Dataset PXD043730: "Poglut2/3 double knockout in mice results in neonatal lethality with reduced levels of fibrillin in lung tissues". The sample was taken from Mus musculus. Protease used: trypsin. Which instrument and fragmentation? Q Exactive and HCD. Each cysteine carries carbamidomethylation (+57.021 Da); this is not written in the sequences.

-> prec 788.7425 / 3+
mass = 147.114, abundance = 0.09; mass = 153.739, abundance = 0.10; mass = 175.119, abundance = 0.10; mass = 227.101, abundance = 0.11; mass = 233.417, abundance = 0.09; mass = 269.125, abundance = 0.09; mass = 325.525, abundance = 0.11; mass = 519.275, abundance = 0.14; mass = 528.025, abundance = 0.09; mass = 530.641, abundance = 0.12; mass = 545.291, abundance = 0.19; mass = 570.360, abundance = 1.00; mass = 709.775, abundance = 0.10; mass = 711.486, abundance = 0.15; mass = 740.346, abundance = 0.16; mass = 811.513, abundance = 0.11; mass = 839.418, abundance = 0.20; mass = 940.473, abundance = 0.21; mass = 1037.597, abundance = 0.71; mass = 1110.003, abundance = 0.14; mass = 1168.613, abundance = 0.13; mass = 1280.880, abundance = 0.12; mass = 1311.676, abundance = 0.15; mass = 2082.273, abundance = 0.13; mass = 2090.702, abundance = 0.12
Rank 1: KFTTMMVTLNCPELQPPTKK 90%
Modified residues: only the fixed ones
Formula: C104H174N26O30S3
Monoisotopic mass: 2363.2051 Da
Precursor error: +0.2 ppm
Share of listed intensity explained: 59%
Cleavages seen: 8 of 19
Protein match: Gremlin-1 (Grem1, O70326)
Residues: 148-167
Neutral mass: 2363.206 Da
Assigned peaks: 147.114 y_1, 227.101 internal-PE, 570.360 y_5, 740.346 b_6, 811.513 y_7, 839.418 b_7, 940.473 b_8, 1037.597 y_9, 1311.676 y_11